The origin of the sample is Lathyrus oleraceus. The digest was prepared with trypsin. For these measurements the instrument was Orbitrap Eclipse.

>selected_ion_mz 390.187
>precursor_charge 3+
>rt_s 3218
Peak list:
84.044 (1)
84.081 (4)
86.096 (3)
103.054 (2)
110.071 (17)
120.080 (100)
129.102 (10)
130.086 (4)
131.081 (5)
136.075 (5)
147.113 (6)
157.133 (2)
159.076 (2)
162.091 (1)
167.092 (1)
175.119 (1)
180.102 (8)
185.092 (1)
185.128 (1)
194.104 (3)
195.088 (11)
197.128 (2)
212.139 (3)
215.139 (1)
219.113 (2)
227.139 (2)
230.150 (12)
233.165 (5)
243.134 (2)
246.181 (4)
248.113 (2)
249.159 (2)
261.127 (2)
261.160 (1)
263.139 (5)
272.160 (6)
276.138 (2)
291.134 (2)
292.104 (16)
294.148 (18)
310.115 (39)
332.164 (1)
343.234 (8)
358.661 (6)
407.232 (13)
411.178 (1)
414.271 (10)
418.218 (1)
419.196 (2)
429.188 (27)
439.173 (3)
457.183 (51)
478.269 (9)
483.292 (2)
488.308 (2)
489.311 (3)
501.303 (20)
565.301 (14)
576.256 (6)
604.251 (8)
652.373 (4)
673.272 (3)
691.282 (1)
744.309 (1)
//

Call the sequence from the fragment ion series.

Precursor neutral mass is 1167.539 Da (m/z 390.187, charge state 3+).

Reading the y ions from the C-terminus, with water plus a proton (19.018) as the start:
y1 147.113: +128.095 = K
y2 294.148: +147.035 = M(+15.99)
y3 407.232: +113.084 = L/I
y4 478.269: +71.037 = A
y5 565.301: +87.032 = S
Between the last y ion and the whole peptide (MH+): 603.25 = a gap of unknown composition

b fragments, read from the N-terminus, starting with one proton (1.007):
b2 195.088: +194.081 = possibly G + H
b3 310.115: +115.027 = D
b4 457.183: +147.068 = F
b5 604.251: +147.068 = F
b6 691.282: +87.031 = S

From these steps alone: [194.081]DFFSALM(ox)K. Each L may be isoleucine.

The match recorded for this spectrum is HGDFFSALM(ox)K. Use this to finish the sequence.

- HG: calculated 194.080, observed 194.081
Peptide mass: 1167.538 Da (calculated).

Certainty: 0.99
Fragment matches:
mz,ion
84.081,immonium K-NH3
86.096,immonium L/I
110.071,immonium H
120.080,immonium F
129.102,y1-H2O
130.086,y1-NH3
131.081,SA-CO internal
147.113,y1
157.133,AL-CO internal
159.076,SA internal
167.092,a2
185.128,AL internal
195.088,b2
230.150,y2-CH4SO
261.127,LM(ox) internal
272.160,SAL internal
276.138,y2-H2O
292.104,b3-H2O
294.148,y2
310.115,b3
332.164,ALM(ox) internal
343.234,y3-CH4SO
407.232,y3
414.271,y4-CH4SO
419.196,SALM(ox) internal
429.188,a4
439.173,b4-H2O
457.183,b4
478.269,y4
501.303,y5-CH4SO
565.301,y5
576.256,a5
604.251,b5
673.272,b6-H2O
691.282,b6
744.309,b7-H2O